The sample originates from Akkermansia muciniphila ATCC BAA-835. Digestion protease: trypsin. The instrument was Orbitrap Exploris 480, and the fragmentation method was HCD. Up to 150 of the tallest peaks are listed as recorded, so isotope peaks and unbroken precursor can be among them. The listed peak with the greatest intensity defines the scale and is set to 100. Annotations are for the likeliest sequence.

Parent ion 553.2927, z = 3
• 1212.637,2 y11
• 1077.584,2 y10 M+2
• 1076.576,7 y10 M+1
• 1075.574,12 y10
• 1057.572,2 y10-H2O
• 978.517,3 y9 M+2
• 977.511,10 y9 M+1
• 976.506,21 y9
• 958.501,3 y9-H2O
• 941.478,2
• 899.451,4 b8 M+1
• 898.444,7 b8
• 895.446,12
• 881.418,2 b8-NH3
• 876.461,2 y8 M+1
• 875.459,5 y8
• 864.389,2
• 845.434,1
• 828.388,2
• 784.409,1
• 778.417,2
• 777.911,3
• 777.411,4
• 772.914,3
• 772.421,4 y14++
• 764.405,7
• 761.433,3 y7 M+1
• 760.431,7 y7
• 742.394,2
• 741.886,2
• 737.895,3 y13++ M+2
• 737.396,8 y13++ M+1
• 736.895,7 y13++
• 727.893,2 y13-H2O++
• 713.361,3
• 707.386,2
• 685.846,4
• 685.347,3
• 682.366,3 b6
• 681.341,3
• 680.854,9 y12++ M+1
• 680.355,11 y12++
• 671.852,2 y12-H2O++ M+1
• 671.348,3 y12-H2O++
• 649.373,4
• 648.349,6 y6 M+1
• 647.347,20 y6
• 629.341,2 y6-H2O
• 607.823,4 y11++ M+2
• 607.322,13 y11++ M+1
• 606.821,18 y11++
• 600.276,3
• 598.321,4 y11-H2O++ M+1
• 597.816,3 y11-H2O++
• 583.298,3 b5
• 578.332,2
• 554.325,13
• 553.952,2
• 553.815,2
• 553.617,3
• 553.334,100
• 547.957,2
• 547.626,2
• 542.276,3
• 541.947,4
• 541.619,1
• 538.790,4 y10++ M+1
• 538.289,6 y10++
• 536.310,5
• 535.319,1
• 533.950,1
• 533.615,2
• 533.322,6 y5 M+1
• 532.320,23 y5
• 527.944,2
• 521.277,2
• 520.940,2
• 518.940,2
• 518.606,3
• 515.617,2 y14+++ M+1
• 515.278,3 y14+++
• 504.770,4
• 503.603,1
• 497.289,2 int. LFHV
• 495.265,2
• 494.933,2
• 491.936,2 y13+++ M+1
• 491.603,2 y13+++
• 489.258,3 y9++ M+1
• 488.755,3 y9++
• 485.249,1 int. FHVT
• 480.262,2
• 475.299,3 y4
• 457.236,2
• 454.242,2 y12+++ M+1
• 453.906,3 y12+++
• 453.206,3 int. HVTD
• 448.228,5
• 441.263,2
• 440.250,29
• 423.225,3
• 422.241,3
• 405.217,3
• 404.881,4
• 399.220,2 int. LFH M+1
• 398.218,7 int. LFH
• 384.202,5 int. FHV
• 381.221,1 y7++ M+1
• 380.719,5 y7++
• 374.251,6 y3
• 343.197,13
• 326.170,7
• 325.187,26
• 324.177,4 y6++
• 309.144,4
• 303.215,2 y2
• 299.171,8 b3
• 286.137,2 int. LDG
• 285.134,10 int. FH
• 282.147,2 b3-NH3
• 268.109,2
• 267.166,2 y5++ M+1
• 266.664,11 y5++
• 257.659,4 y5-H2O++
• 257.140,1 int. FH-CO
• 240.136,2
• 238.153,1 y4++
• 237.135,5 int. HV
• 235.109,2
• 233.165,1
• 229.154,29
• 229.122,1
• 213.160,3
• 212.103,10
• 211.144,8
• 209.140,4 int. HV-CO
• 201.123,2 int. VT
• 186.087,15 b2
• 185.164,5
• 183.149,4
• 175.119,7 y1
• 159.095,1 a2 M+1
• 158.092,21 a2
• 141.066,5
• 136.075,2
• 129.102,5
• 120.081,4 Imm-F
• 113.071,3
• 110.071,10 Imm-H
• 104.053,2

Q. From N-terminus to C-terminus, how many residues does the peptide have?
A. 15 residues long.

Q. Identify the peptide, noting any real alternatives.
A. NALFHVTDLDGTAKR
Posterior probability: 0.99